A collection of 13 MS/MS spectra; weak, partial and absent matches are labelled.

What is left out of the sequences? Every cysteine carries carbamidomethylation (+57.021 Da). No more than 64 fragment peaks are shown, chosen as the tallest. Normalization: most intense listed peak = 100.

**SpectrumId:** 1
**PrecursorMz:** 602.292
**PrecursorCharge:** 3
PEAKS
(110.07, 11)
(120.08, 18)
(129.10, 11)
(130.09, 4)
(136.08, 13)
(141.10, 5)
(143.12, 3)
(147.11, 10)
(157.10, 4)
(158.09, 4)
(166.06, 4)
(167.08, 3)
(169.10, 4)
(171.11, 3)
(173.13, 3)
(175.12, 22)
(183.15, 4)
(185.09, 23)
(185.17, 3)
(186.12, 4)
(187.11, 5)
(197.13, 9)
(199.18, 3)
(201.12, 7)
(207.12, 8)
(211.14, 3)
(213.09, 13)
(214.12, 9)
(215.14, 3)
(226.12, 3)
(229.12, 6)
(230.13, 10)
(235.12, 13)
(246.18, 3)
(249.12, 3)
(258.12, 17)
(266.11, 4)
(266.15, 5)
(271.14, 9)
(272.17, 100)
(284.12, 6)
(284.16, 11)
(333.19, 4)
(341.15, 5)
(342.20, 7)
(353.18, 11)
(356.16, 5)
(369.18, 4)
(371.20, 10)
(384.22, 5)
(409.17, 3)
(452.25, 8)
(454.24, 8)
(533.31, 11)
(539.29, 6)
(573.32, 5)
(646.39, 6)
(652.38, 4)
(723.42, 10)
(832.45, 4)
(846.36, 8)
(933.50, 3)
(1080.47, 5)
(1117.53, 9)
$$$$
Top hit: DPAGLPHPAGGGDLYDPR
Certainty: fairly confident, 90%
Annotation: 272.17 -> y2 | 185.09 -> a2 | 175.12 -> y1 | 136.08 -> imm(Y) | 213.09 -> b2 | 110.07 -> imm(H) | 1117.53 -> y11 | 284.12 -> b3 | 573.32 -> internal PAGLPH | 341.15 -> b4 | 266.11 -> b3-H2O | 158.09 -> y1-NH3 | 226.12 -> internal PAG

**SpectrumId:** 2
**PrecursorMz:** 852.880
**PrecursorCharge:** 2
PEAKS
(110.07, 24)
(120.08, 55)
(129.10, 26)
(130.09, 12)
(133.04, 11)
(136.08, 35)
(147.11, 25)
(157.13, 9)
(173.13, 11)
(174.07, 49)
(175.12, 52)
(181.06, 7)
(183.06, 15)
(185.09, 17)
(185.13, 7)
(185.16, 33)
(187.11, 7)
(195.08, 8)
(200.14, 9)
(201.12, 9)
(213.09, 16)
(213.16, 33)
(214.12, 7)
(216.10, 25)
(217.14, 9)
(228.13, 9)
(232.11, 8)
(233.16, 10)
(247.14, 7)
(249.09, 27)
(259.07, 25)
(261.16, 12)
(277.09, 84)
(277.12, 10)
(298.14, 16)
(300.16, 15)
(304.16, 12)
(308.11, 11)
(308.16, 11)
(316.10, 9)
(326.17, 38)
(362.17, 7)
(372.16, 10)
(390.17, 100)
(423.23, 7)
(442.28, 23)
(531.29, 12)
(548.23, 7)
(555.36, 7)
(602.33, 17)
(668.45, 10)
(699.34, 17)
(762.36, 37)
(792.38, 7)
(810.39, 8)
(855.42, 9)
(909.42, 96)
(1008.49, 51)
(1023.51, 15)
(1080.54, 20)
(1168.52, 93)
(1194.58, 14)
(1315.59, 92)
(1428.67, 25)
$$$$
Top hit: M(ox)ELFCVFCANIER
Certainty: confident, 99%
Annotation: 390.17 -> b3 | 909.42 -> y7 | 1168.52 -> y9 | 1315.59 -> y10 | 277.09 -> b2 | 120.08 -> imm(F) | 175.12 -> y1 | 1008.49 -> y8 | 326.17 -> b3-CH4SO | 762.36 -> y6 | 249.09 -> a2 | 1428.67 -> y11 | 259.07 -> b2-H2O | 602.33 -> y5 | 213.09 -> b2-CH4SO | 304.16 -> y2 | 531.29 -> y4 | 261.16 -> internal LF | 308.11 -> internal FC | 133.04 -> imm(C(cam)) | 372.16 -> b3-H2O | 233.16 -> internal LF-CO | 200.14 -> internal NI-CO | 228.13 -> internal NI | 362.17 -> a3 | 247.14 -> internal VF

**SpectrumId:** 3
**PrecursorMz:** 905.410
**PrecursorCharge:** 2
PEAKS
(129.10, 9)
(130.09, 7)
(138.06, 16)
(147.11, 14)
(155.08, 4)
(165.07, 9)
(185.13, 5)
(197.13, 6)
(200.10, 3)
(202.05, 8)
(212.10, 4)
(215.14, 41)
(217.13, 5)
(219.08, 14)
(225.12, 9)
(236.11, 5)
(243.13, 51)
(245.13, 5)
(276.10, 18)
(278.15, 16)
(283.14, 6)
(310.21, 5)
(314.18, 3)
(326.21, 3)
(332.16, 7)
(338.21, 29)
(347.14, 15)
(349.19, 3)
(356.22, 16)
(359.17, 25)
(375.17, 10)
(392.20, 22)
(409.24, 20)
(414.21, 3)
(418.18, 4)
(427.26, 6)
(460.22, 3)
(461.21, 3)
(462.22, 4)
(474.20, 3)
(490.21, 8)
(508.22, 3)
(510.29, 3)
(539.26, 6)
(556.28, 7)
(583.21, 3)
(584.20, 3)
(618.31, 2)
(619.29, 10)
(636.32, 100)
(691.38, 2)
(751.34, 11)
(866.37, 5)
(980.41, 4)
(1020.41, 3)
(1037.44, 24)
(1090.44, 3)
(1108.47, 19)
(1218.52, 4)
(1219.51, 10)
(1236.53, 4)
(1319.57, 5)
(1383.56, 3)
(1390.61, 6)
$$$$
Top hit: ELLAM(ox)QAGNDDPFNMK
Certainty: confident, 99%
Annotation: 636.32 -> y5 | 243.13 -> b2 | 215.14 -> a2 | 338.21 -> b3-H2O | 359.17 -> internal PFN | 1037.44 -> y9 | 392.20 -> y3 | 409.24 -> b4-H2O | 1108.47 -> y10 | 276.10 -> internal M(ox)Q | 356.22 -> b3 | 278.15 -> y2 | 347.14 -> internal AM(ox)Q | 147.11 -> y1 | 219.08 -> internal AM(ox) | 751.34 -> y6 | 1219.51 -> y11-NH3 | 619.29 -> y5-NH3 | 375.17 -> y3-NH3 | 225.12 -> b2-H2O | 129.10 -> y1-H2O | 490.21 -> internal PFNM | 130.09 -> y1-NH3 | 332.16 -> internal LAM(ox) | 556.28 -> b5-H2O | 427.26 -> b4 | 539.26 -> y4 | 1390.61 -> y13-CH4SO | 866.37 -> y7 | 245.13 -> internal PF | 185.13 -> internal LA | 1319.57 -> y12-CH4SO | 217.13 -> internal PF-CO | 980.41 -> y8 | 418.18 -> internal AM(ox)QA | 1236.53 -> y11 | 1218.52 -> y11-H2O | 1020.41 -> y9-NH3 | 1383.56 -> y12 | 510.29 -> b5-CH4SO | 474.20 -> internal DPFN | 200.10 -> internal QA | 460.22 -> internal LAM(ox)Q

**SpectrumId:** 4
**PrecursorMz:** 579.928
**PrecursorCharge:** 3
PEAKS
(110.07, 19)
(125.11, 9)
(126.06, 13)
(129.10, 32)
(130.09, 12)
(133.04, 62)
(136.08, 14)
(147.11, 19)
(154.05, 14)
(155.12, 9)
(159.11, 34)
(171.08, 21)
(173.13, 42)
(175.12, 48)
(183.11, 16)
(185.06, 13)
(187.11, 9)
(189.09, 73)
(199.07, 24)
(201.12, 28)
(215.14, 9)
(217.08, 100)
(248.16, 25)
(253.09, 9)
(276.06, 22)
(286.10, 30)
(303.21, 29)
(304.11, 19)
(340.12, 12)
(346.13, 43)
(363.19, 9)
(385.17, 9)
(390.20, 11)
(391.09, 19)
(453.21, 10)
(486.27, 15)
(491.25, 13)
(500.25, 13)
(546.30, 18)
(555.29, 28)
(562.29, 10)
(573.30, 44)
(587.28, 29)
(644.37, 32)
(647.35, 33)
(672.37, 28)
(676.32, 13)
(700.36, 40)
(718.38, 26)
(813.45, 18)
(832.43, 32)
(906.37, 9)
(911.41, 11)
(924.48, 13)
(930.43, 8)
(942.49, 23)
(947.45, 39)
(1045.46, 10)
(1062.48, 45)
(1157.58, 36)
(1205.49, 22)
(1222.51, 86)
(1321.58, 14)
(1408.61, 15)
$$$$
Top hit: none found

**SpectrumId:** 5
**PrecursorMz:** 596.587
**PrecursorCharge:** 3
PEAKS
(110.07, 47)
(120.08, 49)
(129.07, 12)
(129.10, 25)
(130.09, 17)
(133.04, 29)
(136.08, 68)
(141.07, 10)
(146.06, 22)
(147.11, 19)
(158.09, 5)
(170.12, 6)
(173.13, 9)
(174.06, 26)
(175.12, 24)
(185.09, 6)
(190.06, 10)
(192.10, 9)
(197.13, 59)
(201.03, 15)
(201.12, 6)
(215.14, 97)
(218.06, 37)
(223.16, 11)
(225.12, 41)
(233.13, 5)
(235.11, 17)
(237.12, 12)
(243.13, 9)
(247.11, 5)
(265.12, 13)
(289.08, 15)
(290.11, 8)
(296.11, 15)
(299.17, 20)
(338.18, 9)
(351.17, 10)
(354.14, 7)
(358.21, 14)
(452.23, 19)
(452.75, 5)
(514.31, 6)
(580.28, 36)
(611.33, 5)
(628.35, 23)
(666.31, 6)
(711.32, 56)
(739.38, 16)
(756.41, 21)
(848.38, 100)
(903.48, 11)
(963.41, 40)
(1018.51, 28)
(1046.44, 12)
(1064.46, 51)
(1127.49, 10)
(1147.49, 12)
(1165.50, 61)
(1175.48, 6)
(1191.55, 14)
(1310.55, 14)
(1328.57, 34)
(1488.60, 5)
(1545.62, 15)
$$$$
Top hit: ELGCYTTDHMQNYR
Certainty: confident, 99%
Annotation: 848.38 -> y6 | 215.14 -> a2 | 136.08 -> imm(Y) | 1165.50 -> y9 | 711.32 -> y5 | 1064.46 -> y8 | 110.07 -> imm(H) | 225.12 -> b2-H2O | 963.41 -> y7 | 218.06 -> internal GC | 580.28 -> y4 | 1328.57 -> y10 | 133.04 -> imm(C(cam)) | 175.12 -> y1 | 1545.62 -> y12 | 1310.55 -> y10-H2O | 265.12 -> internal YT | 237.12 -> internal YT-CO | 1147.49 -> y9-H2O | 1046.44 -> y8-H2O | 190.06 -> internal GC-CO | 338.18 -> y2 | 243.13 -> b2 | 354.14 -> internal TDH | 158.09 -> y1-NH3 | 1488.60 -> y11 | 247.11 -> internal YT-H2O

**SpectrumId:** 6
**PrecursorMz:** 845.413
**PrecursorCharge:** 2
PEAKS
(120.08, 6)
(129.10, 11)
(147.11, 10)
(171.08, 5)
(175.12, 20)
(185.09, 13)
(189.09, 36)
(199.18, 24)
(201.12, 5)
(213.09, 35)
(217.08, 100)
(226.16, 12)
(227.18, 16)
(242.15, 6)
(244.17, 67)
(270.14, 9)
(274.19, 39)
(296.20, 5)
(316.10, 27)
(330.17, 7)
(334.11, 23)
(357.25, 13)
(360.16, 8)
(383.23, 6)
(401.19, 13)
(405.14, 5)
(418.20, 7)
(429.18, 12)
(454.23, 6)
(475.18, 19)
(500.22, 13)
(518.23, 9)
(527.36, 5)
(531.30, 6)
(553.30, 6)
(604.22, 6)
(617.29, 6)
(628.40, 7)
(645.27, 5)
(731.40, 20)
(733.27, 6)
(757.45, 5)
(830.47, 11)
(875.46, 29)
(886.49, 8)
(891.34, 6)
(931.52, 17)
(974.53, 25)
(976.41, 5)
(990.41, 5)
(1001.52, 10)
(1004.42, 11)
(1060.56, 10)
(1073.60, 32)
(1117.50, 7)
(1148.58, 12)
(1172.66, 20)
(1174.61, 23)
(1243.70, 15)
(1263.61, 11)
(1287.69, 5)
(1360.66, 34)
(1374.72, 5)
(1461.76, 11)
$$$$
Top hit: SELPDFDEETGLLPK
Certainty: confident, 99%
Annotation: 217.08 -> b2 | 244.17 -> y2 | 189.09 -> a2 | 1360.66 -> y12 | 475.18 -> internal PDFD | 357.25 -> y3 | 226.16 -> y2-H2O | 1148.58 -> y10 | 129.10 -> y1-H2O | 1263.61 -> y11 | 1001.52 -> y9 | 147.11 -> y1 | 886.49 -> y8 | 360.16 -> internal PDF | 628.40 -> y6 | 330.17 -> b3 | 120.08 -> imm(F) | 604.22 -> internal PDFDE | 733.27 -> internal PDFDEE | 527.36 -> y5 | 757.45 -> y7

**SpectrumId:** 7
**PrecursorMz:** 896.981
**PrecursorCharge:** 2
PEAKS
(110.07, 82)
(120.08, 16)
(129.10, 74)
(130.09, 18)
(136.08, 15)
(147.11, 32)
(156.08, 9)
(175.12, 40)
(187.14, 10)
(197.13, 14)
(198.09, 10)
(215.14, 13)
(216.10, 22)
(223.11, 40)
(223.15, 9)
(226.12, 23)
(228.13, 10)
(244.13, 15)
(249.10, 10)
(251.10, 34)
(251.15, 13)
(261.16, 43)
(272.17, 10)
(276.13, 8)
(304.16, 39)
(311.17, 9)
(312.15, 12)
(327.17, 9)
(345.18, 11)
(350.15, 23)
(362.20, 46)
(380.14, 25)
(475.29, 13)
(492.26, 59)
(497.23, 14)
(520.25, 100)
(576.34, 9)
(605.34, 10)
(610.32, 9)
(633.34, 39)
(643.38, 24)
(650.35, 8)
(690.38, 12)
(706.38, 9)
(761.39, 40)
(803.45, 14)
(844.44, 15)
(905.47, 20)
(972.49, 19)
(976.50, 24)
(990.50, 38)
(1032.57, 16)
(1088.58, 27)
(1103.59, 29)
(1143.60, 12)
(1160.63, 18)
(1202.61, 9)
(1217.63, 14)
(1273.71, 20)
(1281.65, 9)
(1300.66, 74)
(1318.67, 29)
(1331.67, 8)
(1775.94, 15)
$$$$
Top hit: (pyro)-QSLAHLQTQLNTLTNK
Certainty: confident, 99%
Annotation: 520.25 -> b5 | 110.07 -> imm(H) | 129.10 -> y1-H2O | 1300.66 -> b12-H2O | 492.26 -> a5 | 362.20 -> y3 | 261.16 -> y2 | 761.39 -> b7 | 633.34 -> b6 | 990.50 -> b9 | 147.11 -> y1 | 1318.67 -> b12 | 1103.59 -> b10 | 216.10 -> internal NT | 1273.71 -> y11 | 972.49 -> b9-H2O | 1160.63 -> y10 | 130.09 -> y1-NH3 | 1032.57 -> y9 | 244.13 -> y2-NH3 | 844.44 -> b8-H2O | 1217.63 -> b11 | 197.13 -> internal TL-H2O | 251.15 -> internal HL | 215.14 -> internal TL | 475.29 -> y4 | 690.38 -> y6 | 312.15 -> b3 | 1143.60 -> y10-NH3 | 345.18 -> y3-NH3 | 605.34 -> a6 | 187.14 -> internal TL-CO | 198.09 -> internal NT-H2O | 228.13 -> internal LN | 223.15 -> internal HL-CO | 576.34 -> y5

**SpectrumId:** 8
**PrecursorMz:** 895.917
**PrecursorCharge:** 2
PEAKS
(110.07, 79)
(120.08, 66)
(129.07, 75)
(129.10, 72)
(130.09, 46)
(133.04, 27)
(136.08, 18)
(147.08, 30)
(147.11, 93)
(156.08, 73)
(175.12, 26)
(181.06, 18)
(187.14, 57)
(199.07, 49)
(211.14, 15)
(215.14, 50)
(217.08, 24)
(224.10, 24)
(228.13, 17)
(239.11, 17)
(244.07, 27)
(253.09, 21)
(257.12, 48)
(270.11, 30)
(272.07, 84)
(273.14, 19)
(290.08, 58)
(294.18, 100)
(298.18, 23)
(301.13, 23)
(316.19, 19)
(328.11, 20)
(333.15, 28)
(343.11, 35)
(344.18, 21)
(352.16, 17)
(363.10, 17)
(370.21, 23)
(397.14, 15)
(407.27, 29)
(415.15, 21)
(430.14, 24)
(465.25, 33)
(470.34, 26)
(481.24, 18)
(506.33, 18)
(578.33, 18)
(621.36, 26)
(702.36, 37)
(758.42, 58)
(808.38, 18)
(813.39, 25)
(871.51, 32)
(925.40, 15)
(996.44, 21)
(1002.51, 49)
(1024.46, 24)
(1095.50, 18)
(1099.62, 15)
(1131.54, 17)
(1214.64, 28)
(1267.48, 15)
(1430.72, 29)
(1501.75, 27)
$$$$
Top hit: ECASEDDLLHDVIFK
Certainty: confident, 99%
Annotation: 294.18 -> y2 | 147.11 -> y1 | 272.07 -> b2-H2O | 110.07 -> imm(H) | 129.10 -> y1-H2O | 120.08 -> imm(F) | 290.08 -> b2 | 758.42 -> y6 | 199.07 -> internal SE-H2O | 130.09 -> y1-NH3 | 343.11 -> b3-H2O | 465.25 -> internal LHDV | 871.51 -> y7 | 1430.72 -> y12 | 407.27 -> y3 | 1214.64 -> y10 | 133.04 -> imm(C(cam)) | 1501.75 -> y13 | 621.36 -> y5 | 217.08 -> internal SE | 430.14 -> b4-H2O | 253.09 -> internal HD | 506.33 -> y4 | 352.16 -> internal HDV | 1099.62 -> y9

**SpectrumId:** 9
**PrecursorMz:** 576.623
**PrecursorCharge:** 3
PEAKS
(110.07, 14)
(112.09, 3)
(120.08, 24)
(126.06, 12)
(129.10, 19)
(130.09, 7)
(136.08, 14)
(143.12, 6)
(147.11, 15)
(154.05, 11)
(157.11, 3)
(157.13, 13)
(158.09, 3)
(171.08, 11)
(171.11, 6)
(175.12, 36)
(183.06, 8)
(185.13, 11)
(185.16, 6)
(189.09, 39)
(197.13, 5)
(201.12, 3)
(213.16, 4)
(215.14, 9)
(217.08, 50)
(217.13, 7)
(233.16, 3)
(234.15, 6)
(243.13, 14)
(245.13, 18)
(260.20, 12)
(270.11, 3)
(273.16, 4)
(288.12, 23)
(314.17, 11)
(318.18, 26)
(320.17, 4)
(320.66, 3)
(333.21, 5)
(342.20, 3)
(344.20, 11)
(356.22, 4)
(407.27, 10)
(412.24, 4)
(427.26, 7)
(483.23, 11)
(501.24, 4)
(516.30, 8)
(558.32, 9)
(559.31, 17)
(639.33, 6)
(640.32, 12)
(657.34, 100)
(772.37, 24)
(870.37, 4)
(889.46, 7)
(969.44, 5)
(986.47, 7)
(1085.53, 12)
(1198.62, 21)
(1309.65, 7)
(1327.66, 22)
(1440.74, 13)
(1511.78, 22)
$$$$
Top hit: SEALELVVDDPNRDR
Certainty: confident, 99%
Annotation: 657.34 -> y5 | 217.08 -> b2 | 189.09 -> a2 | 175.12 -> y1 | 772.37 -> y6 | 288.12 -> b3 | 1327.66 -> y11 | 1511.78 -> y13 | 1198.62 -> y10 | 243.13 -> internal LE | 1440.74 -> y12 | 157.13 -> internal AL-CO | 1085.53 -> y9 | 640.32 -> y5-NH3 | 185.13 -> internal AL | 314.17 -> internal EAL | 483.23 -> internal DPNR | 215.14 -> internal LE-CO | 986.47 -> y8 | 427.26 -> internal ALEL | 1309.65 -> y11-H2O | 639.33 -> y5-H2O | 185.16 -> internal LV-CO | 969.44 -> y8-NH3 | 213.16 -> internal LV | 356.22 -> internal LEL | 320.17 -> y5-H2O++ | 870.37 -> y7-NH3 | 112.09 -> imm(R-NH3) | 320.66 -> y5-NH3++ | 270.11 -> b3-H2O | 342.20 -> internal ELV | 158.09 -> y1-NH3 | 157.11 -> y1-H2O

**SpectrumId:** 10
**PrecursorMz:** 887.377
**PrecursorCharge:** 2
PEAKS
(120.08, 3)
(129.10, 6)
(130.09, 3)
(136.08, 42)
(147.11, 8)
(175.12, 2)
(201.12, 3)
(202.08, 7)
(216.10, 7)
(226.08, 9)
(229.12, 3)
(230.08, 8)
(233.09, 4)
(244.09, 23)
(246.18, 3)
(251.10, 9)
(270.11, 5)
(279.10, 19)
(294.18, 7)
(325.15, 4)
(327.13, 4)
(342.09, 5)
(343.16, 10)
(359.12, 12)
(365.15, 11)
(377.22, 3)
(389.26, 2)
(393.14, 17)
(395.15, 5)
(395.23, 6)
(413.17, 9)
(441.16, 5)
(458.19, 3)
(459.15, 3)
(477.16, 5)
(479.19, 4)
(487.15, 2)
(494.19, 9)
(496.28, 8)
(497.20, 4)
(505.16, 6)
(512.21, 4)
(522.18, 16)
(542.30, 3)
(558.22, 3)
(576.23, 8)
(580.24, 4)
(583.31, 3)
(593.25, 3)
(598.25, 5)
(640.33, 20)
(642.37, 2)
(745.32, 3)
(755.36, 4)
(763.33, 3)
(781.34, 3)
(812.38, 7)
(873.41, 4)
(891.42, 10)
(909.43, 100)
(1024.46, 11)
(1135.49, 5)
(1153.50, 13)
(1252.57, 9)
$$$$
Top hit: YDNEVEDPGDGSTTFK
Certainty: confident, 99%
Annotation: 909.43 -> y9 | 136.08 -> imm(Y) | 244.09 -> internal NE | 640.33 -> y6 | 279.10 -> b2 | 393.14 -> b3 | 522.18 -> b4 | 1153.50 -> y11 | 359.12 -> internal DNE | 365.15 -> a3 | 1024.46 -> y10 | 343.16 -> internal NEV | 891.42 -> y9-H2O | 226.08 -> internal NE-H2O | 494.19 -> a4 | 251.10 -> a2 | 1252.57 -> y12 | 147.11 -> y1 | 230.08 -> internal DN | 496.28 -> y4 | 216.10 -> internal NE-CO | 294.18 -> y2 | 202.08 -> internal DN-CO | 812.38 -> y8 | 395.23 -> y3 | 129.10 -> y1-H2O | 505.16 -> b4-NH3 | 270.11 -> internal DPG | 1135.49 -> y11-H2O | 327.13 -> internal PGDG | 755.36 -> y7 | 325.15 -> internal NEV-H2O | 583.31 -> y5 | 130.09 -> y1-NH3 | 229.12 -> internal EV | 458.19 -> internal DNEV | 377.22 -> y3-H2O | 120.08 -> imm(F) | 201.12 -> internal EV-CO

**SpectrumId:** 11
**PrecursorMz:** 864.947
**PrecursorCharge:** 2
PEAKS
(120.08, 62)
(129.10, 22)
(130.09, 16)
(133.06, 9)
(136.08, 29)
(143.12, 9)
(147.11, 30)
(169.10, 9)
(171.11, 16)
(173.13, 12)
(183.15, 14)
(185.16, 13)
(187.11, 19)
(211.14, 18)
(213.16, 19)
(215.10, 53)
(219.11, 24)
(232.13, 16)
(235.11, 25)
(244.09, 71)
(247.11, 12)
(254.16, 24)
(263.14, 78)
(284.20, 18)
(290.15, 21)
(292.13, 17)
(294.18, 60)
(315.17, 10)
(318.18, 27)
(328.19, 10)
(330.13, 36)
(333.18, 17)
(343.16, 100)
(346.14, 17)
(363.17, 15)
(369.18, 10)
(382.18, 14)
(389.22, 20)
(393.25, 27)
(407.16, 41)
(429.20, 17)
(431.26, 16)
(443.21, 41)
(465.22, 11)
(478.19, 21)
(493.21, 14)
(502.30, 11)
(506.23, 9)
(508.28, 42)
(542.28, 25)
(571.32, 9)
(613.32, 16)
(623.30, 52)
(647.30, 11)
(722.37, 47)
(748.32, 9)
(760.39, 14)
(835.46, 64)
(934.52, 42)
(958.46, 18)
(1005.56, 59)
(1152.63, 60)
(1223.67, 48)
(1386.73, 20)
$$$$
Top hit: VDQYAFAVLVDDVFK
Certainty: confident, 99%
Annotation: 343.16 -> b3 | 244.09 -> internal DQ | 835.46 -> y7 | 120.08 -> imm(F) | 1152.63 -> y10 | 294.18 -> y2 | 1005.56 -> y9 | 215.10 -> b2 | 623.30 -> y5 | 1223.67 -> y11 | 722.37 -> y6 | 934.52 -> y8 | 508.28 -> y4 | 443.21 -> internal LVDD | 407.16 -> internal DQY | 330.13 -> internal VDD | 147.11 -> y1 | 136.08 -> imm(Y) | 318.18 -> internal FAV | 393.25 -> y3 | 235.11 -> internal YA | 219.11 -> internal AF | 129.10 -> y1-H2O | 290.15 -> internal AFA | 1386.73 -> y12 | 389.22 -> internal AFAV | 187.11 -> a2 | 213.16 -> internal VL | 284.20 -> internal AVL | 429.20 -> internal VDDV | 292.13 -> internal QY | 431.26 -> internal FAVL | 171.11 -> internal AV | 130.09 -> y1-NH3 | 363.17 -> internal QYA | 382.18 -> internal YAF | 185.16 -> internal VL-CO | 315.17 -> a3 | 328.19 -> internal LVD | 506.23 -> b4 | 143.12 -> internal AV-CO

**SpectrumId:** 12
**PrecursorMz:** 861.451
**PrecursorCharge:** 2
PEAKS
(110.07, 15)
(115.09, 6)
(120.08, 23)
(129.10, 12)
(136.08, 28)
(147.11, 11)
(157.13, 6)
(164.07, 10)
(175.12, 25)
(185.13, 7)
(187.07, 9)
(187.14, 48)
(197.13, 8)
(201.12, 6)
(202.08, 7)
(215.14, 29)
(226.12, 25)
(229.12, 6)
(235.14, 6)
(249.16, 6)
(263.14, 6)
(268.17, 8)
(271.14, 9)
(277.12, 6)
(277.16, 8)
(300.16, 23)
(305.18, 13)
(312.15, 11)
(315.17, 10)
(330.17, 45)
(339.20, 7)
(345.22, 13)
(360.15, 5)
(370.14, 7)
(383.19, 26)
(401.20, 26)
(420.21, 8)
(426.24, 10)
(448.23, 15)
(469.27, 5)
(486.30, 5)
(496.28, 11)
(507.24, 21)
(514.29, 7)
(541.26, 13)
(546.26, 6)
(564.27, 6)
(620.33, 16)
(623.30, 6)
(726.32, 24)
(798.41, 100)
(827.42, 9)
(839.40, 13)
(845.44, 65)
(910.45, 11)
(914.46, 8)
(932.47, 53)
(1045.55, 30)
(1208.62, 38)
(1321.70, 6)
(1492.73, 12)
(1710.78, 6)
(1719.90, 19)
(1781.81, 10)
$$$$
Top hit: TLDALYLSPQLSDGTK
Certainty: confident, 99%
Annotation: 845.44 -> y8 | 932.47 -> y9 | 187.14 -> a2 | 330.17 -> b3 | 1208.62 -> y11 | 1045.55 -> y10 | 215.14 -> b2 | 136.08 -> imm(Y) | 401.20 -> b4 | 383.19 -> b4-H2O | 226.12 -> internal PQ | 300.16 -> internal LDA | 507.24 -> y5 | 620.33 -> y6 | 541.26 -> internal PQLSD | 305.18 -> y3 | 129.10 -> y1-H2O | 147.11 -> y1 | 496.28 -> b5-H2O | 312.15 -> b3-H2O | 426.24 -> internal LSPQ | 827.42 -> y8-H2O | 187.07 -> internal DA | 197.13 -> b2-H2O | 914.46 -> y9-H2O | 420.21 -> y4 | 277.16 -> internal LY | 185.13 -> internal AL | 339.20 -> internal PQL | 1321.70 -> y12 | 229.12 -> internal LD | 201.12 -> internal LS | 249.16 -> internal LY-CO | 157.13 -> internal AL-CO

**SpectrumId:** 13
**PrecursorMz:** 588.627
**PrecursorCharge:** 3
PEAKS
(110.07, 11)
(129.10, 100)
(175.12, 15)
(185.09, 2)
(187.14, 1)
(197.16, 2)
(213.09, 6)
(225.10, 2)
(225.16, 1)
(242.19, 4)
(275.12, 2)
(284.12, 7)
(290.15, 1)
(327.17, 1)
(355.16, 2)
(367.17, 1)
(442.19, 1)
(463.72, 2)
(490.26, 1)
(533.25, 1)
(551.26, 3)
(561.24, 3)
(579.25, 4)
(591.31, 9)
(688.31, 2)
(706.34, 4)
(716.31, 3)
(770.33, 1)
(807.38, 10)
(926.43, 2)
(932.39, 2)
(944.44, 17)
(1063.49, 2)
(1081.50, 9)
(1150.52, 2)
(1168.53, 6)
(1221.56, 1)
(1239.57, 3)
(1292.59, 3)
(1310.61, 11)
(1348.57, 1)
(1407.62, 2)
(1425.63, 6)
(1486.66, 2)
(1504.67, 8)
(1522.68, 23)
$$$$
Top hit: IKPDAASHHTDTSIDR
Certainty: confident, 99%
Annotation: 1522.68 -> y14 | 944.44 -> y8 | 175.12 -> y1 | 1310.61 -> y12 | 110.07 -> imm(H) | 807.38 -> y7 | 591.31 -> y5 | 1081.50 -> y9 | 1504.67 -> y14-H2O | 284.12 -> internal PDA | 1425.63 -> y13 | 213.09 -> internal PD | 1168.53 -> y10 | 706.34 -> y6 | 579.25 -> internal PDAASH | 242.19 -> b2 | 1292.59 -> y12-H2O | 1239.57 -> y11 | 463.72 -> y8-H2O++ | 1407.62 -> y13-H2O | 355.16 -> internal PDAA | 926.43 -> y8-H2O | 185.09 -> internal PD-CO | 225.10 -> internal SH | 1150.52 -> y10-H2O | 1063.49 -> y9-H2O | 275.12 -> internal HH | 442.19 -> internal PDAAS | 367.17 -> internal AASH | 225.16 -> b2-NH3 | 490.26 -> y4 | 1221.56 -> y11-H2O | 290.15 -> y2

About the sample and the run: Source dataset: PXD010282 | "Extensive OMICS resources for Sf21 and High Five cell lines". Species listed for the study: Spodoptera frugiperda and Trichoplusia ni. The digestion used trypsin. Fragment peaks have been charge-reduced to 1+ wherever their charge could be determined.